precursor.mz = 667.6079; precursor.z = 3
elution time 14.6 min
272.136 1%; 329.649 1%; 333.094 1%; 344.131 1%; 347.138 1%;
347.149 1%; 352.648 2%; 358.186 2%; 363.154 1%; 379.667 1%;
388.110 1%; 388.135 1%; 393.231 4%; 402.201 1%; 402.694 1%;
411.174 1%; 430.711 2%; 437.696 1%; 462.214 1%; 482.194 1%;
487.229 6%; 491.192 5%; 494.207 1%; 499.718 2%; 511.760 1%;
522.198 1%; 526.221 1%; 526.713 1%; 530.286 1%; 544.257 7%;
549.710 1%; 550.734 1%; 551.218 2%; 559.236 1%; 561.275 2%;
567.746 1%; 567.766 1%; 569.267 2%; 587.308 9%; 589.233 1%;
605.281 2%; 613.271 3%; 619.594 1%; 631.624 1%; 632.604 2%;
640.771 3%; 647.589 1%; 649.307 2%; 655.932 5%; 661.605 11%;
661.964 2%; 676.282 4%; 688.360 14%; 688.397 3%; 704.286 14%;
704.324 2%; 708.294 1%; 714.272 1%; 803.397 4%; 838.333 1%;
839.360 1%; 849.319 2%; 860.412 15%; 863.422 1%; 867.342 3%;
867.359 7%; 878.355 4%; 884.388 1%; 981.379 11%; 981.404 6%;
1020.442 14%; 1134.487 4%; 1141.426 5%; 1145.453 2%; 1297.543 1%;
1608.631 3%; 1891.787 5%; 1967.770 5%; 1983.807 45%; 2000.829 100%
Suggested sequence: SRGGEGC[Carbamidomethyl]YNC[Carbamidomethyl]GDTGHFAR - 99%
Modified residues: carbamidomethylation on C7 and carbamidomethylation on C10
Monoisotopic mass: 1999.8013 Da
Share of listed intensity explained: 65%
Bond coverage: 13 of 17
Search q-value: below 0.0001
Residues whose order the peaks leave open: S1-G4, A17-R18
Fragment assignments: b7-NH3^2 at 344.13, b7^2 at 352.65, b4 at 358.19, y3 at 393.23, y7^2 at 402.20, y8^2 at 430.71, b9-H2O^2 at 482.19, b5 at 487.23, b9^2 at 491.19, y4 at 530.29, b6 at 544.26, y10-NH3^2 at 559.24, y10^2 at 567.75, y5 at 587.31, y11-NH3^2 at 640.77, precursor-H2O^3 at 661.61, y6 at 688.36, b7 at 704.29, y7 at 803.40, a8 at 839.36, b8-H2O at 849.32, y8 at 860.41, b8 at 867.34, b16^2 at 878.36, b9 at 981.38, y9 at 1020.44, y10 at 1134.49, b10 at 1141.43, y11 at 1297.54, b15 at 1608.63, precursor at 2000.83

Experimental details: Sample source (organism): Arabidopsis thaliana. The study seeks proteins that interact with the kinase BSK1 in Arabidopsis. Recorded for this sample: material: seedlings; time: 10 days; extract: anti-GFP immunoprecipitation. Proteins were proteolysed with trypsin. MS2 spectra: CID, acquired on timsTOF Pro.